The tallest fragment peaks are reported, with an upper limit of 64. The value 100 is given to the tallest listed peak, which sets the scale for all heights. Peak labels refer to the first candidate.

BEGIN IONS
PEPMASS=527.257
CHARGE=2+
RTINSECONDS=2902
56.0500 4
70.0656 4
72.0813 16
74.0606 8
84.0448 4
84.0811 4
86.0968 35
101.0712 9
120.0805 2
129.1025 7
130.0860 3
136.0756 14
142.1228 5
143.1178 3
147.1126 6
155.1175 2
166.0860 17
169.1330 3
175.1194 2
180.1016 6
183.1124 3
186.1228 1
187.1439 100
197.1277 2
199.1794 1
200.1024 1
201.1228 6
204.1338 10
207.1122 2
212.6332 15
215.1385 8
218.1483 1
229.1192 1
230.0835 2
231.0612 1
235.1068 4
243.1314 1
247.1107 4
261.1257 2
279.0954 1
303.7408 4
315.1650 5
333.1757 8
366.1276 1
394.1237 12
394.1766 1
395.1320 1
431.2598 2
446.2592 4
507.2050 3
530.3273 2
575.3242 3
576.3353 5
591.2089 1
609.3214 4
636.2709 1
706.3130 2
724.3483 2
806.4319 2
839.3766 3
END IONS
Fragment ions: 187.1439 [a2] | 86.0968 [imm. L/I] | 136.0756 [imm. Y] | 394.1237 [int(DDY)] | 204.1338 [y2] | 333.1757 [y3] | 74.0606 [a1] | 215.1385 [b2] | 129.1025 [y1-H2O] | 147.1126 [y1] | 201.1228 [int(ID-CO)] | 315.1650 [y3-H2O] | 84.0811 [imm. K-NH3] | 446.2592 [y4] | 609.3214 [y5] | 84.0448 [imm. E-H2O] | 839.3766 [y7] | 130.0860 [y1-NH3] | 507.2050 [int(IDDY)] | 724.3483 [y6] | 197.1277 [b2-H2O] | 231.0612 [int(DD)] | 279.0954 [int(DY)] | 186.1228 [y2-H2O] | 229.1192 [int(ID)] | 243.1314 [int(LE)]
Peptide: TIDDYLEGK [secure]
Formula: C46H72N10O18
Theoretical neutral mass: 1052.5026 Da
Matched intensity: 65%
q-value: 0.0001
Observed mass: 1052.499 Da

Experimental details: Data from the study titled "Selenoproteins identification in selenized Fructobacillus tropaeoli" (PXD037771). Organism: Fructobacillus tropaeoli. Sample details: strain: CRL 2034; material: cell-free extract; medium: MRSf; time: 24 h growth; extract: size-exclusion chromatography selenium peak fraction, trypsin digest. The protein sample was treated with trypsin for digestion. Mass spectrometer: Q Exactive HF. Fragmentation method: HCD.